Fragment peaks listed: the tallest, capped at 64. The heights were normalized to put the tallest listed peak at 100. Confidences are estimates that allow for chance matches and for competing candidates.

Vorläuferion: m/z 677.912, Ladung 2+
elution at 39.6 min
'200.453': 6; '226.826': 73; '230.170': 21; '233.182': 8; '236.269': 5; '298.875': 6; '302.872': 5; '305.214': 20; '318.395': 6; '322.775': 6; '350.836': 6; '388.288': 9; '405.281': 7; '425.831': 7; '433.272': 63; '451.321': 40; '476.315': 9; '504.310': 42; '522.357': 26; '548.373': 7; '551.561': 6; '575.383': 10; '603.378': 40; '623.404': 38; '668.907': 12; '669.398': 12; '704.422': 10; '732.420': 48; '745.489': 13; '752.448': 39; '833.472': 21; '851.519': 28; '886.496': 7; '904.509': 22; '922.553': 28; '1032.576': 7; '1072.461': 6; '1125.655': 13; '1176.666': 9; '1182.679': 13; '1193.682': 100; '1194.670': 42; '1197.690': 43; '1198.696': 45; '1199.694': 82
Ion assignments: 451.321 = y1; 522.357 = y2; 623.404 = y3; 752.448 = y4; 851.519 = y5; 922.553 = y6; 433.272 = b1; 504.310 = b2; 603.378 = b3; 732.420 = b4; 833.472 = b5; 904.509 = b6; 886.496 = b6-18; 405.281 = a1; 476.315 = a2; 575.383 = a3; 704.422 = a4; 668.907 = precursor-18^2; 669.398 = precursor-17^2; 305.214 = intact tag
Top hit: [TMTpro]-QAVETAK[TMTpro] [high]
Modified residues: a TMTpro tag on the N-terminus and a TMTpro tag on K7
Elemental formula: C47[13C]14H105N11[15N]4O18
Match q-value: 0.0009
Precursor neutral mass: 1353.809 Da

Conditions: Protein cleavage by trypsin. The experiment used Orbitrap Fusion Lumos as its mass spectrometer.